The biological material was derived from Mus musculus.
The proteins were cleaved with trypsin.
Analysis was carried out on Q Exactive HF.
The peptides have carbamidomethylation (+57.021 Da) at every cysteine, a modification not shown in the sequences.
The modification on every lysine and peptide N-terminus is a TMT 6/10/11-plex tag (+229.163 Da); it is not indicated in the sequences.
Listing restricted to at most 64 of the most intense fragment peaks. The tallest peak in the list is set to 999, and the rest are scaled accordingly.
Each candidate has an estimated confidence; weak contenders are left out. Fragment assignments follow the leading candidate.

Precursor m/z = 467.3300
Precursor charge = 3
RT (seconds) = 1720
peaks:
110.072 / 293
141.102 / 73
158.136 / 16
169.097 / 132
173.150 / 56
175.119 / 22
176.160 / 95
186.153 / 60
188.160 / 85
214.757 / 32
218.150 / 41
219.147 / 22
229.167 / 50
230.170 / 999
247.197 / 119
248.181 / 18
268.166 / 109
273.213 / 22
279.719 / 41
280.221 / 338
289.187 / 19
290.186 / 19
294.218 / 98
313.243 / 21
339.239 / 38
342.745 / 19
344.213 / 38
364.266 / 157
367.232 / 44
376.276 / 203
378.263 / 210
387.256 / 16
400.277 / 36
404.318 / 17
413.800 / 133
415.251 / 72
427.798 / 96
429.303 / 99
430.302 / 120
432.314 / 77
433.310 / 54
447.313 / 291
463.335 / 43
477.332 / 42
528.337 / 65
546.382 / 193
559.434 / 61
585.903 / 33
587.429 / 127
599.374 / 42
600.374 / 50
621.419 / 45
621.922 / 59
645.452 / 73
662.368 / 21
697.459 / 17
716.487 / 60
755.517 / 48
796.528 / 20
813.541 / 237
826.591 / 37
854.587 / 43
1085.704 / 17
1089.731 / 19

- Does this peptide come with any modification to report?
  No, none to report.

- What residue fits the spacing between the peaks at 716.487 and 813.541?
  Gap 97.054: proline (P), residue mass 97.053.

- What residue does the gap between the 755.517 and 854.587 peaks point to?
  The gap amounts to 99.070; the matching residue is valine (V) at residue mass 99.068.

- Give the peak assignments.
  376.276 -> y1 +K, 447.313 -> y2 +A, 546.382 -> y3 +V, 645.452 -> y4 +V, 716.487 -> y5 +A, 813.541 -> y6 +P, 587.429 -> b1 +K, 294.218 -> b1 2+, 342.745 -> b2 2+ +P, 755.517 -> b3 +A, 378.263 -> b3 2+, 854.587 -> b4 +V, 427.798 -> b4 2+, 477.332 -> b5 2+ +V, 429.303 -> y2-H2O, 559.434 -> a1, 826.591 -> a4, 268.166 -> int. PAV, 367.232 -> int. PAVV, 230.170 -> intact tag

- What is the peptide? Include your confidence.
  KPAVVAK (probable)

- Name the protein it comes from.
  Elongation factor 1-beta (Eef1b, O70251), residues 133 to 139 (not unique: other genes encoding it, 1).